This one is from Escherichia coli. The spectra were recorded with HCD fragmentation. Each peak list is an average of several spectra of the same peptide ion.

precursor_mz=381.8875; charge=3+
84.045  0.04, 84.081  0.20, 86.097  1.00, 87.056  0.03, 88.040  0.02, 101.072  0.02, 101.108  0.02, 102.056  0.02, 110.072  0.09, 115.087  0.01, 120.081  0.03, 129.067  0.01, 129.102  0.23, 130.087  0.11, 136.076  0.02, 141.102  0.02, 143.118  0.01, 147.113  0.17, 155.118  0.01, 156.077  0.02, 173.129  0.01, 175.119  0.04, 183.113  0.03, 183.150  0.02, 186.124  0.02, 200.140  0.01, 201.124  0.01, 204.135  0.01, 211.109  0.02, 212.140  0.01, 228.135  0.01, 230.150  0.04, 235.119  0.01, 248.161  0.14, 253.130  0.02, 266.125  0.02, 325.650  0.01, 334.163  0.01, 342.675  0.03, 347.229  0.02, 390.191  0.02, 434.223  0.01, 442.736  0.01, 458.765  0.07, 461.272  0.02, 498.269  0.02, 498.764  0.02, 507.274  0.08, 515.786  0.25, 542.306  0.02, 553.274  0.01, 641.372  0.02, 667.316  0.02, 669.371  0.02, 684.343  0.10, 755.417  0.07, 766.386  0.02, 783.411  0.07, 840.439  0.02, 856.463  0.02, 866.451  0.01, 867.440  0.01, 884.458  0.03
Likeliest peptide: INGREINVTK (prob. 99%)
Explained intensity: 72%
Protein's organism: Escherichia coli
Order not shown by the fragments: G3-I6
Interpreted peaks:
84.045  0.04 = immonium E-H2O, 84.081  0.20 = immonium K-NH3, 86.097  1.00 = immonium L/I, 87.056  0.03 = immonium N, 88.040  0.02 = ?, 101.072  0.02 = ?, 101.108  0.02 = immonium K, 102.056  0.02 = immonium E, 110.072  0.09 = ?, 115.087  0.01 = ?, 120.081  0.03 = ?, 129.067  0.01 = ?, 129.102  0.23 = y1-H2O, 130.087  0.11 = y1-NH3, 136.076  0.02 = ?, 141.102  0.02 = ?, 143.118  0.01 = ?, 147.113  0.17 = y1, 155.118  0.01 = ?, 156.077  0.02 = ?, 173.129  0.01 = int(VT-CO), 175.119  0.04 = ?, 183.113  0.03 = int(VT-H2O), 183.150  0.02 = ?, 186.124  0.02 = ?, 200.140  0.01 = a2, 201.124  0.01 = int(VT), 204.135  0.01 = ?, 211.109  0.02 = b2-NH3, 212.140  0.01 = ?, 228.135  0.01 = b2, 230.150  0.04 = y2-H2O, 235.119  0.01 = ?, 248.161  0.14 = y2, 253.130  0.02 = ?, 266.125  0.02 = ?, 325.650  0.01 = ?, 334.163  0.01 = ?, 342.675  0.03 = ?, 347.229  0.02 = y3, 390.191  0.02 = ?, 434.223  0.01 = ?, 442.736  0.01 = ?, 458.765  0.07 = y8++, 461.272  0.02 = y4, 498.269  0.02 = ?, 498.764  0.02 = ?, 507.274  0.08 = y9-NH3++, 515.786  0.25 = y9++, 542.306  0.02 = ?, 553.274  0.01 = b5-NH3, 641.372  0.02 = ?, 667.316  0.02 = ?, 669.371  0.02 = ?, 684.343  0.10 = ?, 755.417  0.07 = ?, 766.386  0.02 = ?, 783.411  0.07 = ?, 840.439  0.02 = ?, 856.463  0.02 = ?, 866.451  0.01 = ?, 867.440  0.01 = ?, 884.458  0.03 = ?